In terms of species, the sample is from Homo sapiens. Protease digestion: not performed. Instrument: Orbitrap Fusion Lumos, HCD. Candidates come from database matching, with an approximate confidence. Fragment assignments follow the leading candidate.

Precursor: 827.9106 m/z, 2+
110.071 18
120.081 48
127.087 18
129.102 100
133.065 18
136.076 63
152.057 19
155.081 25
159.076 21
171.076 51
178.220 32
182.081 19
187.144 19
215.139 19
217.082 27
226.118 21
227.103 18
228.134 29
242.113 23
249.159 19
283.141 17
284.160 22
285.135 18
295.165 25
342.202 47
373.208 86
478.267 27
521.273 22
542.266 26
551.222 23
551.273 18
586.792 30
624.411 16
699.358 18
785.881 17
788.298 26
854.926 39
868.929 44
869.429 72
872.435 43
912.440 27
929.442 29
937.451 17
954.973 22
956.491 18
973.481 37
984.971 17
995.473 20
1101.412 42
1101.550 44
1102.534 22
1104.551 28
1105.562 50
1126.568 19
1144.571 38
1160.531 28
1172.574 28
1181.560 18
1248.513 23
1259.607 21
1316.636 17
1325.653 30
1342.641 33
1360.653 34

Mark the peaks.
- 182.08: y1 +Y
- 295.17: y2 +L
- 1325.65: y12
- 217.08: b2 +TD
- 872.44: b8
- 973.48: b9 +T
- 551.27: b10++ +Q
- 1172.57: b11 +A
- 586.79: b11++
- 1259.61: b12 +S
- 1360.65: b13 +T
- 542.27: b10-H2O++
- 1342.64: b13-H2O
- 373.21: internal-ASTL
- 136.08: imm Y

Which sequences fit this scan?
TDLPSRMATQASTLY
Confidence: very strong, 99%
Runners-up: n/a

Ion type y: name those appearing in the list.
y1, y2 and y12.

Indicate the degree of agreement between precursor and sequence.
The calculated value is m/z 827.9089, and the resulting error is +2.1 ppm.